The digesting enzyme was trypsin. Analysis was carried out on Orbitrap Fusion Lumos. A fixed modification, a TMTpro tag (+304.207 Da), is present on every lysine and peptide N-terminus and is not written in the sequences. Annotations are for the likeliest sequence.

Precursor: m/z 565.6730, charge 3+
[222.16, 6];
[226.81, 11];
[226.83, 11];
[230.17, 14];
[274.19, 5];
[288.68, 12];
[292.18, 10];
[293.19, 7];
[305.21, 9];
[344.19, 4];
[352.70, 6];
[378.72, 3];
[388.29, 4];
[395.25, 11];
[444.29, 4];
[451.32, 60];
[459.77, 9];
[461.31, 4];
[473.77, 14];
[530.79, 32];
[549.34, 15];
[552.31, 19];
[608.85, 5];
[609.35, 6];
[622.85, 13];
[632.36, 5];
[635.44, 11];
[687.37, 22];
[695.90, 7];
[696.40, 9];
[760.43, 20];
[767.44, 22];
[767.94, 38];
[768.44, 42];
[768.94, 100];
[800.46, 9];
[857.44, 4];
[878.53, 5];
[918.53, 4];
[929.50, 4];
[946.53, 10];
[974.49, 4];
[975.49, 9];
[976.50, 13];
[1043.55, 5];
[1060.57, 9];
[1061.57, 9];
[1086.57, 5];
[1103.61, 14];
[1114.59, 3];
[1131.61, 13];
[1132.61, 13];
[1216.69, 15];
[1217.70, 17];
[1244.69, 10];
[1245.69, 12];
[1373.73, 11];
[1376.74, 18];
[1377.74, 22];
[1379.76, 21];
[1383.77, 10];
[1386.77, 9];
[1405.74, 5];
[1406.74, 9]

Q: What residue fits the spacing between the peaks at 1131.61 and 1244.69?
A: With a residue mass of 113.08, leucine or isoleucine (L/I) matches the gap of 113.08.

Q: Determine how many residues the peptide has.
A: The peptide has 9 residues.

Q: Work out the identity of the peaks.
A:
451.32: y1
530.79: b6^2
687.37: b3-NH3
1217.70: y8-H2O isotope
1216.69: y8-H2O
473.77: b5^2
1103.61: a7
622.85: b8^2
1132.61: b7 isotope
1131.61: b7
1245.69: b8 isotope
288.68: b2^2
635.44: y3
946.53: b5
1244.69: b8
305.21: cleaved tag
1061.57: b6 isotope
800.46: b4-NH3
1060.57: b6
352.70: b3^2
609.35: y8-H2O^2 isotope
1043.55: b6-NH3
608.85: y8-H2O^2
878.53: y5
344.19: b3-NH3^2
929.50: b5-NH3
918.53: a5
461.31: b1
1114.59: b7-NH3

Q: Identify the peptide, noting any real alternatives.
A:
- RDQIENAIK [99%]

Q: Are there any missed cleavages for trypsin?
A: Yes, 1; the enzyme did not cut after R1.

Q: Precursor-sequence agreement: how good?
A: The error is 0.0 ppm, given a calculated m/z of 565.6730.